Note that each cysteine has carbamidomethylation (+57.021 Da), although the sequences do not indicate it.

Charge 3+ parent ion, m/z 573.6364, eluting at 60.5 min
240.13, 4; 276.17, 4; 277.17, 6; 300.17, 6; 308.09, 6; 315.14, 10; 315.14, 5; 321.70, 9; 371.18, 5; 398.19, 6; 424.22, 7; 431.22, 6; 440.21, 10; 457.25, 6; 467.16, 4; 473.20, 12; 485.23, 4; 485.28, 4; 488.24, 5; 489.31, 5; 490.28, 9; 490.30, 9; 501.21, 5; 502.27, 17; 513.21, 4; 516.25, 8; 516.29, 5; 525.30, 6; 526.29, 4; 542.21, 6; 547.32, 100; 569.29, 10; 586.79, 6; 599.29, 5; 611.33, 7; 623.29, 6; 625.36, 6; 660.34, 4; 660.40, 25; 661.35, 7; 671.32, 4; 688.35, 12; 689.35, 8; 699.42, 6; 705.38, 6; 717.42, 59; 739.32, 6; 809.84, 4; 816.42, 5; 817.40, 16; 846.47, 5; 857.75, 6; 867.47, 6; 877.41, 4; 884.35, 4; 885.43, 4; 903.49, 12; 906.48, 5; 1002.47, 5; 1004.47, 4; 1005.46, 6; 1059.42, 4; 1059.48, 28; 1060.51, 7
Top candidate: KEMIWQGEGIGTLTR
Confidence: 0.70
Runners-up: KEMIWQGEGLGTLTR [0.25]
The I/L forms fit the peaks equally well.
Observed mass: 1717.887 Da
Annotated peaks for the first candidate: y2 276.17, y4 490.30, y5 547.32, y6 660.40, y7 717.42, y8 846.47, y9 903.49, y10(2+) 516.29, b4 502.27, b5 688.35, b6 816.42, b8 1002.47, b9 1059.48, b10(2+) 586.79, y6-H2O(2+) 321.70, y7-H2O 699.42, b2-H2O 240.13, b3-H2O 371.18, b5-NH3 671.32, int(IW) 300.17, int(WQ) 315.14, int(WQGE) 501.21

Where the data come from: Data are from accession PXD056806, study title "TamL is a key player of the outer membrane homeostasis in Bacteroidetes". The biological source of the sample is Flavobacterium johnsoniae. The sample: medium: CYE medium. Proteins were subjected to digestion with trypsin. The instrument in this experiment was timsTOF Pro.